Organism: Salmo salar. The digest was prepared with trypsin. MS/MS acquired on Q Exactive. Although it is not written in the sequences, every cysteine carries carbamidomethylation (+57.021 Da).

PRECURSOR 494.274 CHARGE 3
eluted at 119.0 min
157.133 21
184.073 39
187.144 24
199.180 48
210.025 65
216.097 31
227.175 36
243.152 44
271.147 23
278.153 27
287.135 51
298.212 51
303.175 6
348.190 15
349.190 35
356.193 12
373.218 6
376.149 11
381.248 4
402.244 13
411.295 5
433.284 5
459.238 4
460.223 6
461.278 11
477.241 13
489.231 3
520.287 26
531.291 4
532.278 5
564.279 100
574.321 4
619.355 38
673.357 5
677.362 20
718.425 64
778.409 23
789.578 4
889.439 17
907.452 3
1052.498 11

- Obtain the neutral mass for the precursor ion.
  1479.800 Da, found by subtracting 1.00728 from the m/z and multiplying the difference by 3.

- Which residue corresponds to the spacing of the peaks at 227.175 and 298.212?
  The separation is 71.037, consistent with alanine (A) at residue mass 71.037.

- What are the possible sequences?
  {"LLALYETISQAMK": "99%"}

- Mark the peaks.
  199.18 a2 | 216.10 SQ internal | 227.18 b2 | 278.15 y2 | 287.14 SQA internal | 298.21 b3 | 348.19 ALY internal | 349.19 y3 | 411.30 b4 | 459.24 y4-H2O | 460.22 y4-NH3 | 564.28 y5 | 677.36 y6 | 778.41 y7 | 889.44 y8-H2O | 907.45 y8 | 1052.50 y9-H2O